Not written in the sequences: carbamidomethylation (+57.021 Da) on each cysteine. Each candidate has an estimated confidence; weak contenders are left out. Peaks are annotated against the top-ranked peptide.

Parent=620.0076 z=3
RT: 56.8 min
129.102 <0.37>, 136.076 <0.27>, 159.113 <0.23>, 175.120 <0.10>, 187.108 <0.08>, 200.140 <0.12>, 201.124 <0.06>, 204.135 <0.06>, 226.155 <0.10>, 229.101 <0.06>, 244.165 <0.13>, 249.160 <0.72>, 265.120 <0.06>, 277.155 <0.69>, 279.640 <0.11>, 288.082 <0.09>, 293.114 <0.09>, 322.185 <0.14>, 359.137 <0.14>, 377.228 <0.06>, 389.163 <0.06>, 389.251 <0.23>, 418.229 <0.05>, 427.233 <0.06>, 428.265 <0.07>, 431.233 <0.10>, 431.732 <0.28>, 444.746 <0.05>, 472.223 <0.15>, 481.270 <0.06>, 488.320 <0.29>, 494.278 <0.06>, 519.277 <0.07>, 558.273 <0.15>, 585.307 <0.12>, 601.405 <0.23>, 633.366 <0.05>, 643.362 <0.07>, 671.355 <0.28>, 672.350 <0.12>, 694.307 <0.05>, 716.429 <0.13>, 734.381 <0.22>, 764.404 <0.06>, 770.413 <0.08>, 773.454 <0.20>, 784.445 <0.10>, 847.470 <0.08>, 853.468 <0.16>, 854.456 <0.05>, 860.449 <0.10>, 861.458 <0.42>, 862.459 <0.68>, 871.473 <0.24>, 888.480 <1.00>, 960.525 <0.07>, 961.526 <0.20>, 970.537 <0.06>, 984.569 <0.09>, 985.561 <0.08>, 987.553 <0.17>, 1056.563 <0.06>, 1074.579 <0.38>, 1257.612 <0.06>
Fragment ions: [(175.120, "y1"), (389.251, "y3"), (488.320, "y4"), (601.405, "y5"), (716.429, "y6"), (773.454, "y7"), (888.480, "y8"), (444.746, "y8 2+"), (987.553, "y9"), (494.278, "y9 2+"), (1074.579, "y10"), (200.140, "b2"), (558.273, "b5"), (279.640, "b5 2+"), (671.355, "b6"), (784.445, "b7"), (871.473, "b8"), (970.537, "b9"), (1257.612, "b12"), (1056.563, "y10-H2O"), (853.468, "b8-H2O"), (427.233, "b8-H2O 2+"), (643.362, "a6"), (288.082, "int N[+0.9840]GD"), (359.137, "int PNM[+15.9949]"), (472.223, "int PNM[+15.9949]I"), (585.307, "int PNM[+15.9949]II")]
Call: AKPNM[+15.9949]IISVN[+0.9840]GDLVTIR
Probability: 55%
Alternative assignments: AKP[+15.9949]NMIISVN[+0.9840]GDLVTIR (confidence 45%)
The site of the modification is ambiguous.
Species: Mus musculus
Precursor neutral mass: 1857.001 Da

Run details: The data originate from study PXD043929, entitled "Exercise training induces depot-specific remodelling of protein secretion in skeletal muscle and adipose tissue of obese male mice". The material is from Mus musculus. The study asks how exercise training changes the proteins secreted by skeletal muscle and adipose tissue in obese male mice. Explants of extensor digitorum longus and soleus muscle, visceral and subcutaneous fat from sedentary and exercise-trained obese mice were incubated in serum-free medium, and the conditioned medium was analysed by proteomics. Conditions of this sample: material: visceral (epididymal) adipose tissue explant secretome; treatment: exercise training; health: obese; medium: EX-CELL 325 PF CHO serum-free medium. Cleaved with trypsin.